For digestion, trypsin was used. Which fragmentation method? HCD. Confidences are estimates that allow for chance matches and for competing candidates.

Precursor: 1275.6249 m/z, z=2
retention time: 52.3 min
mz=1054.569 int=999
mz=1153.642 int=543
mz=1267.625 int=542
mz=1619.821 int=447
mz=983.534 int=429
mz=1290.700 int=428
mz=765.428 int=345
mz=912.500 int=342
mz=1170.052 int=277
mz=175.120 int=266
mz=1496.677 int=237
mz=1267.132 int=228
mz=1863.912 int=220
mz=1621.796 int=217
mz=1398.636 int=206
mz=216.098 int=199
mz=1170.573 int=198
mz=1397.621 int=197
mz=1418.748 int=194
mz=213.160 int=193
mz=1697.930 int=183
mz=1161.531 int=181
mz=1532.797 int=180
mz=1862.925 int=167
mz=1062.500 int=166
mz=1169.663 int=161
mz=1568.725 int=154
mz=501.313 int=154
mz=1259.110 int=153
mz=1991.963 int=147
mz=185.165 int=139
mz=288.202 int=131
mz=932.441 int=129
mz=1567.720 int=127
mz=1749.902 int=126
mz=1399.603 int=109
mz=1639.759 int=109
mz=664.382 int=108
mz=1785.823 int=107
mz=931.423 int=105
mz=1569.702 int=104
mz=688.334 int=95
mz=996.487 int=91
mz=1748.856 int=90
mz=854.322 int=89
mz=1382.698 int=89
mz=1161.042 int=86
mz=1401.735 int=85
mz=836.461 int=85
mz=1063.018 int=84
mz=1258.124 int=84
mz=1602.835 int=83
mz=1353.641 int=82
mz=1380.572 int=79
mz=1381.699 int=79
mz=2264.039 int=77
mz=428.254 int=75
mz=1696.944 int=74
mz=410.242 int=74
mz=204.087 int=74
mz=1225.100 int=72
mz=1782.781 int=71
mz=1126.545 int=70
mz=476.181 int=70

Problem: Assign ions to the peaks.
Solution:
175.12: y1+ +R
288.20: y2+ +L
501.31: y4+ +NV
664.38: y5+ +Y
765.43: y6+ +T
912.50: y7+ +F
983.53: y8+ +A
1054.57: y9+ +A
1153.64: y10+ +V
1290.70: y11+ +H
1418.75: y12+ +Q
1532.80: y13+ +N
1619.82: y14+ +S
1748.86: y15+ +E
1862.93: y16+ +N
1991.96: y17+ +E
996.49: y17++
213.16: b2+ +IV
428.25: b4+ +SQ
688.33: b6+ +ME
931.42: b8+ +NE
1397.62: b12+
1496.68: b13+ +V
1567.72: b14+ +A
1785.82: b16+ +AF
1401.74: y12-NH3+
1161.04: y20-NH3++
410.24: b4-H2O+
1380.57: b12-NH3+
185.17: a2+
1267.13: precursor-NH3++
216.10: int. SQ
476.18: int. SQME
1267.63: precursor-NH3++ isotope
1398.64: b12+ isotope
1568.73: b14+ isotope

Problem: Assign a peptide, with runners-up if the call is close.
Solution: IVSQMENESNQHVAAFTYNVLR
Confidence in the match: high

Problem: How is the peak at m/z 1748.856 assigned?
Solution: The m/z 1748.856 peak is y15+, meaning the last 15 residues (ESNQHVAAFTYNVLR), charge 1+.